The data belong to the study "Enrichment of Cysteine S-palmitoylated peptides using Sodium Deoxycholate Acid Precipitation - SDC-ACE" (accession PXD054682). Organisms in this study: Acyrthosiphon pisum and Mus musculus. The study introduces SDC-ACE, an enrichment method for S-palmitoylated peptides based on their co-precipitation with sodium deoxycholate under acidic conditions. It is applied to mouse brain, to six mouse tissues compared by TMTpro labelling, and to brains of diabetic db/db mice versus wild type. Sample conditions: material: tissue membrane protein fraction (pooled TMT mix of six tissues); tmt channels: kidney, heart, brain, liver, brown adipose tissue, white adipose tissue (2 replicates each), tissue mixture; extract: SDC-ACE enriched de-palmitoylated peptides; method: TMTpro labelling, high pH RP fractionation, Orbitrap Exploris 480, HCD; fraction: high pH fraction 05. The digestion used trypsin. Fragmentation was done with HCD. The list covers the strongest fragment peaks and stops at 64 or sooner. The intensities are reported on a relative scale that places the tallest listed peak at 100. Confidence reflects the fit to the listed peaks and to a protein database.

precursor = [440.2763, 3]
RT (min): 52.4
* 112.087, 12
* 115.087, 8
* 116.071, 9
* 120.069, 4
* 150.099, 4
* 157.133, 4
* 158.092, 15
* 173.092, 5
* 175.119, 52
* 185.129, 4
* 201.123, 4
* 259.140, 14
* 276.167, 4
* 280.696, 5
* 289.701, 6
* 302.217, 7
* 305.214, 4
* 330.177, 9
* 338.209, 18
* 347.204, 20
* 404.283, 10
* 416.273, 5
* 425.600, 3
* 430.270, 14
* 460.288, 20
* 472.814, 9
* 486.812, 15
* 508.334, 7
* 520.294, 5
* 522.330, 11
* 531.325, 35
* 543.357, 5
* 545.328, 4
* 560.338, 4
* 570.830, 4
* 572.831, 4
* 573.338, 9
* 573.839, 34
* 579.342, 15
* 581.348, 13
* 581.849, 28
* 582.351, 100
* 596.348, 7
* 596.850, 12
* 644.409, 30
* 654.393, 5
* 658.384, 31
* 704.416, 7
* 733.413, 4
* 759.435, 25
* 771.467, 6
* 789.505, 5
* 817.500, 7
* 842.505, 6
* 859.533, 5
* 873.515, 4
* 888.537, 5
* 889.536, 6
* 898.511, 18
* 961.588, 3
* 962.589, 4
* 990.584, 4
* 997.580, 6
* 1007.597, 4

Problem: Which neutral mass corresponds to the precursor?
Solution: 1317.807 Da, the result of (m/z minus 1.00728) times 3.

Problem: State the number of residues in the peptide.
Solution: Residue count: 9.

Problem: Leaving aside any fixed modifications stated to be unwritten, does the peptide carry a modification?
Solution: Yes; a TMTpro tag on the N-terminus.

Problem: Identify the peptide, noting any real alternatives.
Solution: [+304.2071]-VRDIAIATR
Posterior probability: 0.99

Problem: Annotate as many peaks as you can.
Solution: imm. R-NH3 112.09 | internal-IA-CO 157.13 | y(1)-NH3 158.09 | internal-AT 173.09 | y(1) 175.12 | internal-IA 185.13 | y(2)-NH3 259.14 | y(2) 276.17 | b(2) 2+ 280.70 | tag ion 305.21 | y(3)-NH3 330.18 | b(3) 2+ 338.21 | y(3) 347.20 | b(1) 404.28 | b(5) 2+ 430.27 | y(4) 460.29 | b(6) 2+ 486.81 | b(7) 2+ 522.33 | y(5) 531.33 | b(2)-NH3 543.36 | y(6) 644.41 | b(3)-NH3 658.38 | y(7) 759.44 | b(4)-NH3 771.47 | b(5)-NH3 842.51 | b(5) 859.53 | y(8)-NH3 898.51

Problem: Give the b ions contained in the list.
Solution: b1, b2, b3, b5, b6 and b7.

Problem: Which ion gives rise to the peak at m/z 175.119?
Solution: You are looking at y(1) at m/z 175.119, which corresponds to the last residue (R), charge 1+.

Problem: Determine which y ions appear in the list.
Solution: y1, y2, y3, y4, y5, y6 and y7.